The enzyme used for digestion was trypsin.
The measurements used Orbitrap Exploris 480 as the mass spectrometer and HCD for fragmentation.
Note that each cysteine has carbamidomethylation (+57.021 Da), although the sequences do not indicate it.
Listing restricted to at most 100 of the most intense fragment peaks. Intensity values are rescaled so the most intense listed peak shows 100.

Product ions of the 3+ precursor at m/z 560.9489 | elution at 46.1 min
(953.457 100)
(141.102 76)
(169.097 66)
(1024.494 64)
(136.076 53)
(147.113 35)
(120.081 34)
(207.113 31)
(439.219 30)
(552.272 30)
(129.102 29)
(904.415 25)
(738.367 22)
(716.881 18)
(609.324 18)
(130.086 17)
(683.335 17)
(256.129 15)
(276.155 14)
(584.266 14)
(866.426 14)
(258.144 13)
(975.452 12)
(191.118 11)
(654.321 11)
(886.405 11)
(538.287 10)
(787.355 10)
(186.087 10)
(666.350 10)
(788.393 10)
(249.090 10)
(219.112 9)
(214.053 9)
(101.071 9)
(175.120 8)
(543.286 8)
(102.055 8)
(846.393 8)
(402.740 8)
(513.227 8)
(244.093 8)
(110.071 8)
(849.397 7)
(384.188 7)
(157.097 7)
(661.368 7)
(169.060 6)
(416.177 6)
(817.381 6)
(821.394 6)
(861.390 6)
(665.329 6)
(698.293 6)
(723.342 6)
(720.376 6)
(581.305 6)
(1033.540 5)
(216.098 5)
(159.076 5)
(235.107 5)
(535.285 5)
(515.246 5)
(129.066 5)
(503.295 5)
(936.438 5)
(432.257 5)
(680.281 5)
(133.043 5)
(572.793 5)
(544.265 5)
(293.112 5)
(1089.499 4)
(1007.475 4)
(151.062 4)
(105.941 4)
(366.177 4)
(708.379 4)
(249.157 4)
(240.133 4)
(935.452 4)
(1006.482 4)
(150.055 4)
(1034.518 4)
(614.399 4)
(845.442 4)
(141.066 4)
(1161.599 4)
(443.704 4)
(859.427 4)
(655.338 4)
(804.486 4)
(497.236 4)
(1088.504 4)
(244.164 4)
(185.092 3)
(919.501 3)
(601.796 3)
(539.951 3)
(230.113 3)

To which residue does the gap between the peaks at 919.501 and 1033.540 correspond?
Here the gap is 114.039, a match for asparagine (N) with its residue mass of 114.043.

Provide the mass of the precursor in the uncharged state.
With 1.00728 as the proton mass, (m/z − 1.00728) × 3 = 1679.825 Da.

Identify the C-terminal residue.
K (lysine).

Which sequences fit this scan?
TM(ox)TGIQNDLRPGYAK
How sure: 99%

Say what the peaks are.
136.076,Y immonium
147.113,y1
129.102,y1-H2O
716.881,y13^2
130.086,y1-NH3
666.350,y12^2
249.090,b2
101.071,Q immonium
402.740,y7^2
723.342,b13-H2O^2
581.305,y10^2
1033.540,y9
535.285,y5
572.793,y10-NH3^2
1161.599,y10
185.092,b2-CH4SO
919.501,y8
Likely co-fragmented peptide: FASYTSYQR (2+, m/z 561.76): y1 175.120, b2 219.112, y5 654.321, y6 817.381, y7 904.415, y8 975.452